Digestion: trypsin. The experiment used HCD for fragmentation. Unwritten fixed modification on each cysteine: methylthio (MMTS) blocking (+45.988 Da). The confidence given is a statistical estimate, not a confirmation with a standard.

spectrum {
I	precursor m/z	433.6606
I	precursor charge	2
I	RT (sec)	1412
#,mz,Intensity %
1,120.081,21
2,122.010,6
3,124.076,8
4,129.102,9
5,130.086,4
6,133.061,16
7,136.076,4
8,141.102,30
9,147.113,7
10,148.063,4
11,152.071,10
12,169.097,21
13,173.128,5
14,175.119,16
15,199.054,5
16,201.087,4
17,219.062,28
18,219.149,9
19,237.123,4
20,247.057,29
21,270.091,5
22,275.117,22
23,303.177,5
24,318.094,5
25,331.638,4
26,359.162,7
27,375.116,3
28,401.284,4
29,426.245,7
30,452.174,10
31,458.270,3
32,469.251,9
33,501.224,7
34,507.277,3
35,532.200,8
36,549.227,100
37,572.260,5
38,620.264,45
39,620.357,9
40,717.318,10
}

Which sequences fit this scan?
CPAPCQR - high

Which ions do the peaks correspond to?
122.010: a1
141.102: internal PA-CO
169.097: internal PA
175.119: y1
219.062: a2
247.057: b2
275.117: y4++
303.177: y2
318.094: b3
359.162: y6++
375.116: internal PCQ
452.174: y3
532.200: y4-NH3
549.227: y4
620.264: y5
717.318: y6

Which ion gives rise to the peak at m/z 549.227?
The ion observed at m/z 549.227 is y4. It represents the last 4 residues (PCQR), charge 1+.

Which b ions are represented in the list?
b2 and b3.

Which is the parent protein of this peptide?
Protein KPLCE (KPLCE, Q5T750, Homo sapiens), residues 70 to 76.